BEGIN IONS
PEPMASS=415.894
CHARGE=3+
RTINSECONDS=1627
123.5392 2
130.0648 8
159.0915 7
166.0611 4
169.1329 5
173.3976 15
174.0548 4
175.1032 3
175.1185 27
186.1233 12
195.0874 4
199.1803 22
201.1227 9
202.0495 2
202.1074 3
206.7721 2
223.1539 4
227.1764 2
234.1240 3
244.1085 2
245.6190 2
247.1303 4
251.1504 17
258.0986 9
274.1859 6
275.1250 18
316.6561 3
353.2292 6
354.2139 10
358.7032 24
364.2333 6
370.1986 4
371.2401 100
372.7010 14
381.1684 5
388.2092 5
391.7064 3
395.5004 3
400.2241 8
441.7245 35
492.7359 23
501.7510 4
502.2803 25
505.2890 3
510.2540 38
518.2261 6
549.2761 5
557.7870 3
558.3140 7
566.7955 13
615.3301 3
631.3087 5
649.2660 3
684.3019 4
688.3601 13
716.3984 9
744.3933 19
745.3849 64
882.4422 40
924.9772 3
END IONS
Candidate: LLHHGWMPVR
Certainty: very high
Monoisotopic mass: 1244.6601 Da
Intensity explained: 76%
Bond coverage: 9 of 9
Protein match: Uncharacterized protein (FEAC_28590, A0A0D8FT40)
Residues: 177-186
Measured neutral mass: 1244.660 Da
Peak labels: 159.0915 -> W immonium | 175.1185 -> y1 | 186.1233 -> y3++ | 195.0874 -> int(HG) | 199.1803 -> a2 | 227.1764 -> b2 | 244.1085 -> int(GW) | 247.1303 -> int(HH-CO) | 251.1504 -> b4++ | 274.1859 -> y2 | 275.1250 -> int(HH) | 353.2292 -> y3-H2O | 354.2139 -> y3-NH3 | 364.2333 -> b3 | 371.2401 -> y3 | 372.7010 -> b6++ | 381.1684 -> int(HGW) | 388.2092 -> int(LHH) | 441.7245 -> y7++ | 502.2803 -> y4 | 510.2540 -> y8++ | 518.2261 -> int(HHGW) | 558.3140 -> b5 | 566.7955 -> y9++ | 688.3601 -> y5 | 716.3984 -> a6 | 744.3933 -> b6 | 745.3849 -> y6 | 882.4422 -> y7

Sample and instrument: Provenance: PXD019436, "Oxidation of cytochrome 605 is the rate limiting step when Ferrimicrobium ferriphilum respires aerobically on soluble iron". This one is from Ferrimicrobium acidiphilum DSM 19497. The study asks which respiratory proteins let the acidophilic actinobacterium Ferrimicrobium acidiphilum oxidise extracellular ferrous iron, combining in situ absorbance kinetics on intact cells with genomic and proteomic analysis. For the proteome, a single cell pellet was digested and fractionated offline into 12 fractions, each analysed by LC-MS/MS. Recorded for this sample: run type: fraction series; strain: DSM 19497; material: cells; fraction: basic reverse phase fraction 04. Protein cleavage by trypsin. The peptide ions were fragmented by HCD; the mass spectrometer was Orbitrap Fusion.